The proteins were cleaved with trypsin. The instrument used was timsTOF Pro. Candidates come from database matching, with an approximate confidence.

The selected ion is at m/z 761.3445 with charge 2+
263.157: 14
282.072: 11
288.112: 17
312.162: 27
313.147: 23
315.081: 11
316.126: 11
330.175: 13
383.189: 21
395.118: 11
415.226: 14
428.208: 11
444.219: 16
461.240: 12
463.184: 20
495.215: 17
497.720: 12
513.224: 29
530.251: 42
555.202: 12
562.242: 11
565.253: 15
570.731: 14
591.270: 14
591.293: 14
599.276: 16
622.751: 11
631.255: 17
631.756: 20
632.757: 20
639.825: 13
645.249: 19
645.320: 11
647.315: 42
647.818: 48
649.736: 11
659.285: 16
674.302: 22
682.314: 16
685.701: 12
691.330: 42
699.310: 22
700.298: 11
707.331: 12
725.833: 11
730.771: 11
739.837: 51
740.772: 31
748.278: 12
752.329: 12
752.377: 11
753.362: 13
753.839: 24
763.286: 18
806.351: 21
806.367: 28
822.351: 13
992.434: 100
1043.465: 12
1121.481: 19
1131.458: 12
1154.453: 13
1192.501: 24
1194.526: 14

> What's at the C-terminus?
That is lysine (K).

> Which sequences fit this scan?
ASK(+43.01)AEWDTEQWK
Conf.: highly likely, 90%

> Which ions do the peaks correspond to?
m/z 992.434: y7
m/z 691.330: y5
m/z 530.251: b5
m/z 513.224: b5-NH3
m/z 806.367: y6
m/z 312.162: b3-H2O
m/z 1192.501: y9
m/z 313.147: b3-NH3
m/z 674.302: y5-NH3
m/z 699.310: b6-NH3
m/z 1121.481: y8
m/z 682.314: y10(2+)
m/z 444.219: y3-NH3
m/z 330.175: b3
m/z 461.240: y3
m/z 752.329: p-H2O(2+)
m/z 725.833: y11(2+)

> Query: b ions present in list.
b3 and b5.

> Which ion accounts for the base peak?
At m/z 992.434: y7, corresponding to the last 7 residues (WDTEQWK), charge 1+.

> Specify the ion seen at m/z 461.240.
m/z 461.240 is y3: the last 3 residues (QWK), charge 1+.